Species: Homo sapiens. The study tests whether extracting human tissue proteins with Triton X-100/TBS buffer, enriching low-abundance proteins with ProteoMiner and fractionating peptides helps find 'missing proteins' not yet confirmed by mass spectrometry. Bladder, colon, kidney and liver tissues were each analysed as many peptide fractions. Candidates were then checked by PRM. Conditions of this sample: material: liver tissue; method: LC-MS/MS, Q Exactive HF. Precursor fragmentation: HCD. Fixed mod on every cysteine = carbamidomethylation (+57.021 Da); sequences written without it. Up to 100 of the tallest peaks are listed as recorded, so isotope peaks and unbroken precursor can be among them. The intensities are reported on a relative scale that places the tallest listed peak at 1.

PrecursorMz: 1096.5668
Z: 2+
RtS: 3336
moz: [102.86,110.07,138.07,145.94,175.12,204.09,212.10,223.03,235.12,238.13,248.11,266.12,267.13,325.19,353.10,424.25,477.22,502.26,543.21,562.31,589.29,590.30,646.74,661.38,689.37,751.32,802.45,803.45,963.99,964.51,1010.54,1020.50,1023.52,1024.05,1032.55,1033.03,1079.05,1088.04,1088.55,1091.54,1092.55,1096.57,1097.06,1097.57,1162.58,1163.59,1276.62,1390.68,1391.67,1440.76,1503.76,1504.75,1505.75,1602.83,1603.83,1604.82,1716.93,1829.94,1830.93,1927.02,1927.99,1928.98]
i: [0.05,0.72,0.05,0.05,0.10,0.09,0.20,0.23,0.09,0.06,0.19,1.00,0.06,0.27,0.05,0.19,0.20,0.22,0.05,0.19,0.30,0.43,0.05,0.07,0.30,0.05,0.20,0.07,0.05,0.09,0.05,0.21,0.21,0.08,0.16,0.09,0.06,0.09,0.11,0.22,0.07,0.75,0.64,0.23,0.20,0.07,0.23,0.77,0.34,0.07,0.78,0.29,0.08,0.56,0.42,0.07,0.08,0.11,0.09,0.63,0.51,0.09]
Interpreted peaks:
175.12: y1 +R
502.26: y4 +PTE
589.29: y5 +S
1020.50: y9
1091.54: y10 +A
1162.58: y11 +A
1276.62: y12 +N
1390.68: y13 +N
1503.76: y14 +I
1602.83: y15 +V
1829.94: y17 +NI
1927.02: y18 +P
963.99: y18(2+)
1032.55: y19(2+) +H
266.12: b3 +AGH
477.22: b5 +PN
590.30: b6 +I
689.37: b7 +V
802.45: b8 +I
1023.52: y19-H2O(2+)
248.11: b3-H2O
238.13: a3
562.31: a6
661.38: a7
1088.04: prec-NH3(2+)
1096.57: prec(2+)
212.10: internal PN
235.12: internal HP
325.19: internal PNI
424.25: internal PNIV
110.07: imm. H
267.13: b3 M+1
803.45: b8 M+1
1088.55: prec-NH3(2+) M+1
1092.55: y10 M+1
1097.06: prec(2+) M+1
1097.57: prec(2+) M+2
1163.59: y11 M+1
1504.75: y14 M+1
1505.75: y14 M+2
1603.83: y15 M+1
1604.82: y15 M+2
1830.93: y17 M+1
Best candidate: AGHPNIVINNAAGNFISPTER [0.99]
Calculated monoisotopic mass: 2191.1134 Da
Share of listed intensity explained: 85%
Species: Homo sapiens
Order taken from the database: A1-G2, G13-I16, P18-E20